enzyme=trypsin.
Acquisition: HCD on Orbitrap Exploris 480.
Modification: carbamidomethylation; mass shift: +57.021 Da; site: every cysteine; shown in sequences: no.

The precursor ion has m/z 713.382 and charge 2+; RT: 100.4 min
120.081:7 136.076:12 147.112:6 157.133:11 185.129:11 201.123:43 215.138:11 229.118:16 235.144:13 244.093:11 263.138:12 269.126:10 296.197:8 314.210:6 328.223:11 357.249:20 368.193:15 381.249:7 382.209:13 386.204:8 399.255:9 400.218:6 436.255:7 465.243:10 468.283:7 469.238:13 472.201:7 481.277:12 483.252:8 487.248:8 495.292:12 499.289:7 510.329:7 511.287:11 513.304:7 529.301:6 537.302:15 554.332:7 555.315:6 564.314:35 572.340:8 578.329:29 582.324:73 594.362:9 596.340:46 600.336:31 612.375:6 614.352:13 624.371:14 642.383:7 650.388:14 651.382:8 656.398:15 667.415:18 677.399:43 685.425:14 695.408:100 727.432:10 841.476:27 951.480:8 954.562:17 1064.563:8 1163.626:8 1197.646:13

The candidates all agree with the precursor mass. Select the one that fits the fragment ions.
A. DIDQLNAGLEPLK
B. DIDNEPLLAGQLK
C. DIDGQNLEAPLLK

DIDQLNAGLEPLK, listed as A. b and y ions with a match: 9 for A, 3 for B and 4 for C.

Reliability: 99%
Ions assigned: {"y1": 147.112, "y3": 357.249, "y6": 656.398, "y7": 727.432, "y8": 841.476, "y9": 954.562, "y11": 1197.646, "b2": 229.118, "b4": 472.201, "y4-H2O": 468.283, "a2": 201.123}
Probably co-isolated: YVVLEDGTAIFAK, 2+, precursor 713.38. Ions: b2 263.138, y6 650.388, y9 951.480, y10 1064.563, y11 1163.626